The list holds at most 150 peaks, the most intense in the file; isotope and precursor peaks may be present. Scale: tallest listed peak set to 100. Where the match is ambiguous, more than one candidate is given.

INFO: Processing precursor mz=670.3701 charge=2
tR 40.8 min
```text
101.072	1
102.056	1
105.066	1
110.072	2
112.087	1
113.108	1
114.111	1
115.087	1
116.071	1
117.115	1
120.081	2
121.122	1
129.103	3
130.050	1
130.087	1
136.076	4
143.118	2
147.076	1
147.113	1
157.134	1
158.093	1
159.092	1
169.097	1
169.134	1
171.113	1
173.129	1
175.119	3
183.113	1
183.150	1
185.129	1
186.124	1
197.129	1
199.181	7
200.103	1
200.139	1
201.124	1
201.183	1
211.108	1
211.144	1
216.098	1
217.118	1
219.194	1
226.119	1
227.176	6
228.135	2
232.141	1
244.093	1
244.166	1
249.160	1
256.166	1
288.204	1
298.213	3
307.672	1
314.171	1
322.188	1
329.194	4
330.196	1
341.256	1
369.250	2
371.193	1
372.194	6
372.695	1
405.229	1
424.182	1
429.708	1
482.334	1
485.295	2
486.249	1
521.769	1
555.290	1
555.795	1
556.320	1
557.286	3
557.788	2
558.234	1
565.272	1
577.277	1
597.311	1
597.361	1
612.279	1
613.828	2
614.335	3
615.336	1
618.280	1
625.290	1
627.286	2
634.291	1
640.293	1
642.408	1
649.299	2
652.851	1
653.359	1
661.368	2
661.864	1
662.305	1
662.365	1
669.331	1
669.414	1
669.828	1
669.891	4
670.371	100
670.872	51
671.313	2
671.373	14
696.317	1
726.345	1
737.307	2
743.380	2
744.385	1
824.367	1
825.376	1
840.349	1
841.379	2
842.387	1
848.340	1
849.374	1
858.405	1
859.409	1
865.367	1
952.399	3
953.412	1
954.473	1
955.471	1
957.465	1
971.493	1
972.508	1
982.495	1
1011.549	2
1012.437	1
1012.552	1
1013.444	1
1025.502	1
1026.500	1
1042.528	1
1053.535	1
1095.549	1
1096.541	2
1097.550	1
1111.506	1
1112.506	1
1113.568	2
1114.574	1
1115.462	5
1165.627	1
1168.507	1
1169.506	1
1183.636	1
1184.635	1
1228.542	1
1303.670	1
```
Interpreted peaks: parent^2+ 670.371, parent^2+ 13C 670.872, parent^2+ 13C2 671.373, a2 199.181, b2 227.176, y6^2+ 372.194, y3 329.194, y1 175.119, y10^2+ 557.286, b3 298.213, y5 614.335, y10-NH3 1096.541, b9 1011.549, b4 369.250, y11^2+ 613.828, parent-H2O^2+ 661.368, y7-NH3 841.379, y6 743.380, y10^2+ 13C 557.788, y4 485.295, y10 1113.568, y6^2+ 13C 372.695, y9^2+ 521.769, y7 858.405, y9-NH3 1025.502, parent-H2O^2+ 13C 661.864, y8-NH3 954.473, y8 971.493, y10-NH3 13C 1097.550, int(LAA) 256.166, y9 1042.528, imm E 102.056, b9 13C 1012.552, int(LA-CO) 157.134, b6 597.361, a4 341.256, imm R-NH3 112.087, b11 1165.627, int(LA) 185.129, y2 232.141, y10 13C 1114.574, int(AALD) 371.193, y8-NH3 13C 955.471, y6 13C 744.385, y1-NH3 158.093, y3 13C 330.196, y5-NH3 597.311, parent-H2O^2+ 13C2 662.365, b5 482.334, y10-H2O 1095.549, y8^2+ 486.249, y7 13C 859.409, y7-NH3 13C 842.387, y5 13C 615.336, y7^2+ 429.708, y9-NH3 13C 1026.500
What it could be: {"LLAALDEERPGR": "very strong"}
Formula: C57H98N18O19
Precursor mass error: +0.1 ppm
Protein's organism: Homo sapiens

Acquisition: Sample source (organism): Homo sapiens. Precursor fragmentation: HCD.